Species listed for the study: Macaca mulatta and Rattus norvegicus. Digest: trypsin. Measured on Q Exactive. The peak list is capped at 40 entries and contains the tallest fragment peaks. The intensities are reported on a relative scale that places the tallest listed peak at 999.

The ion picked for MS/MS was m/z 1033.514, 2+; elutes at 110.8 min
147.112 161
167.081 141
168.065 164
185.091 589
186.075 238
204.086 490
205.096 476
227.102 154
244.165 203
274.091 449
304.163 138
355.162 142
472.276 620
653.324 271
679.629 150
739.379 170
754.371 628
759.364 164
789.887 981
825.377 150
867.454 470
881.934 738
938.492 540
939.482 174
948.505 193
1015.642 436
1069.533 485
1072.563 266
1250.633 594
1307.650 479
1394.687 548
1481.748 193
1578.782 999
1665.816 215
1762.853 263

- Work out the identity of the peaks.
  m/z 147.112: y1
m/z 167.081: internal PS-H2O
m/z 185.091: internal PS
m/z 205.096: b2
m/z 304.163: b3
m/z 653.324: y6
m/z 754.371: y7
m/z 759.364: b8
m/z 789.887: y16++
m/z 867.454: y8
m/z 881.934: y18++
m/z 938.492: y9
m/z 1250.633: y12
m/z 1307.650: y13
m/z 1394.687: y14
m/z 1578.782: y16
m/z 1665.816: y17
m/z 1762.853: y18

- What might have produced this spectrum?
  {"FGVPSPSSGPSQALTSTGNFK": "99%"}